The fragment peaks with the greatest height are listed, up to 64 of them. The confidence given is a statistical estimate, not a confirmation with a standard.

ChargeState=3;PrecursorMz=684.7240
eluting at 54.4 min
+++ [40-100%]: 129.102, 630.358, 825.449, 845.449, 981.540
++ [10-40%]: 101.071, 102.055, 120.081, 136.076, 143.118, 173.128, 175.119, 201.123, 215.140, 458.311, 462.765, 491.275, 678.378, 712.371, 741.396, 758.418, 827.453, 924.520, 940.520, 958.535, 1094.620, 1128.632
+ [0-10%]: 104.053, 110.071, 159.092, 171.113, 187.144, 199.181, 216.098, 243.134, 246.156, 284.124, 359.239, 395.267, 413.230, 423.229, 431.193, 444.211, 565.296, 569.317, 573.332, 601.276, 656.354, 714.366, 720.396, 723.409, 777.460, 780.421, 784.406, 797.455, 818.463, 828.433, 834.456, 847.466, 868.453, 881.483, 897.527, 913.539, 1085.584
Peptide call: FPGEPLAIVGLLSQGDVIAR
How sure: high, 99%
Mods: none; Chemical formula: C94H154N24O27; Theoretical neutral mass: 2051.1415 Da; Precursor error: +4.2 ppm; Protein's organism: Akkermansia muciniphila; Order not shown by the fragments: F1-E4, P5-A7
Annotation: 101.07 -> immonium Q; 102.06 -> immonium E; 120.08 -> immonium F; 143.12 -> int(GL-CO); 171.11 -> int(GL); 173.13 -> int(LS-CO); 175.12 -> y1; 201.12 -> int(LS); 216.10 -> int(SQ); 246.16 -> y2; 284.12 -> int(PGE); 359.24 -> y3; 395.27 -> int(PLAI); 423.23 -> y8^2+; 431.19 -> b4; 458.31 -> y4; 565.30 -> int(PGEPLA); 573.33 -> y5; 630.36 -> y6; 712.37 -> b7; 741.40 -> y7-NH3; 758.42 -> y7; 797.46 -> a8; 825.45 -> b8; 845.45 -> y8; 924.52 -> b9; 940.52 -> y9-H2O; 958.54 -> y9; 981.54 -> b10; 1094.62 -> b11; 1128.63 -> y11

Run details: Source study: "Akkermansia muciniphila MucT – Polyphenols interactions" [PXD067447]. Species of origin: Akkermansia muciniphila ATCC BAA-835. Recorded for this sample: strain: MucT (ATCC BAA-835); material: cells; medium: basal medium; treatment: vehicle control; time: 21 h. Proteins were proteolysed with trypsin. Fragment spectra were generated by HCD and measured on Orbitrap Exploris 480.